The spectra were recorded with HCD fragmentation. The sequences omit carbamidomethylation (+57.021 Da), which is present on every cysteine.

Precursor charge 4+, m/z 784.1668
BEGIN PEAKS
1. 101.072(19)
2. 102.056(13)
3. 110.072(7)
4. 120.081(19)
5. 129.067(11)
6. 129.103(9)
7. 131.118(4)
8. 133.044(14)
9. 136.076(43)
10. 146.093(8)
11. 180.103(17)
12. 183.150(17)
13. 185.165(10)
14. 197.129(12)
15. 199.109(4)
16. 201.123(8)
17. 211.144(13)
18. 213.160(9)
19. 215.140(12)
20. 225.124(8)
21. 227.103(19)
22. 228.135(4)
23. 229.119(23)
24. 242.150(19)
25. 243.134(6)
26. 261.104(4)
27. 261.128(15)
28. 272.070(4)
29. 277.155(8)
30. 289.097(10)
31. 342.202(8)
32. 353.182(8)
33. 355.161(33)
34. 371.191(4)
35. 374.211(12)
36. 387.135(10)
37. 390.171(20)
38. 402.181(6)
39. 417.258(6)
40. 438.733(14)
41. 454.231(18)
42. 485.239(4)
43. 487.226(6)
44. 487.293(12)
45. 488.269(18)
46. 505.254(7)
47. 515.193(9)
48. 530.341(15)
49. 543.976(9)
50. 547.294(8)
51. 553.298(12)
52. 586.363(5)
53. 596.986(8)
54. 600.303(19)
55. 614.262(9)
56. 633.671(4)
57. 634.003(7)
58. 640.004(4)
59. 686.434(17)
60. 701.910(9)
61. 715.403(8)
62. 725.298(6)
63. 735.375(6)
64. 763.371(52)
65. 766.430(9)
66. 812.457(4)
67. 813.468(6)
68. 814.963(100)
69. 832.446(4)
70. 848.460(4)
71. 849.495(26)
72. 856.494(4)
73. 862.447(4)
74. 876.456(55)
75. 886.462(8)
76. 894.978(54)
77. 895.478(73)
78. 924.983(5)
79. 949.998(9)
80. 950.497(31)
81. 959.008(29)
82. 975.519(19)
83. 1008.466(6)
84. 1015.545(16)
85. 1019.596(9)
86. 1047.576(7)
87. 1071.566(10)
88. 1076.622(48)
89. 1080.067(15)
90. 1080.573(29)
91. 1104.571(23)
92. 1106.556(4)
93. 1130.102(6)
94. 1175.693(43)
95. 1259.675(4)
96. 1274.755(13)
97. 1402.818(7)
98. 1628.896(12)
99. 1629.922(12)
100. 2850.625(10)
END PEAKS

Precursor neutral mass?
Subtract 1.00728 from the m/z and multiply the result by 4: 3132.638 Da.

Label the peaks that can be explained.
417.26: y3 +NRK
530.34: y4 +L
686.43: y6 +GV
849.50: y7 +Y
1019.60: y9 +GI
1076.62: y10 +G
1175.69: y11 +V
1274.76: y12 +V
1402.82: y13 +Q
701.91: y13^2+
766.43: y14^2+ +E
1628.90: y15 +P
814.96: y15^2+
894.98: y16^2+ +C
596.99: y16^3+
959.01: y17^2+ +Q
1015.55: y18^2+ +I
1080.07: y19^2+ +E
261.13: b2 +LM(+15.99)
390.17: b3 +E
487.23: b4 +P
600.30: b5 +I
763.37: b6 +Y
876.46: b7 +L
975.52: b8 +V
1104.57: b9 +E
129.10: y1-18
886.46: y16-17^2+
950.00: y17-18^2+
950.50: y17-17^2+
1071.57: y19-17^2+
197.13: b2-64
812.46: b7-64
735.38: a6
848.46: a7
183.15: internal-PI-28
185.17: internal-LV-28
199.11: internal-EP-28
201.12: internal-VE-28
211.14: internal-PI
213.16: internal-LV
215.14: internal-EI-28
225.12: internal-EI-18
227.10: internal-EP
228.14: internal-QV
229.12: internal-VE
242.15: internal-IQ
243.13: internal-EI
261.10: internal-QC-28
277.16: internal-IY
289.10: internal-QC
342.20: internal-LVE
353.18: internal-EIQ-18
355.16: internal-PEQ
371.19: internal-EIQ
374.21: internal-PIY
387.14: internal-CPE
402.18: internal-IQC
454.23: internal-PEQV
487.29: internal-PIYL
515.19: internal-QCPE
553.30: internal-PEQVV
586.36: internal-PIYLV
715.40: internal-PIYLVE
101.07: immonium Q
102.06: immonium E
133.04: immonium C(cam)
136.08: immonium Y
895.48: y16^2+ iso1
1080.57: y19^2+ iso1

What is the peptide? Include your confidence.
LM(+15.99)EPIYLVEIQCPEQVVGGIYGVLNRK (confidence 99%)

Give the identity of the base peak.
What appears at m/z 814.963 is y15^2+, namely the last 15 residues (PEQVVGGIYGVLNRK), charge 2+.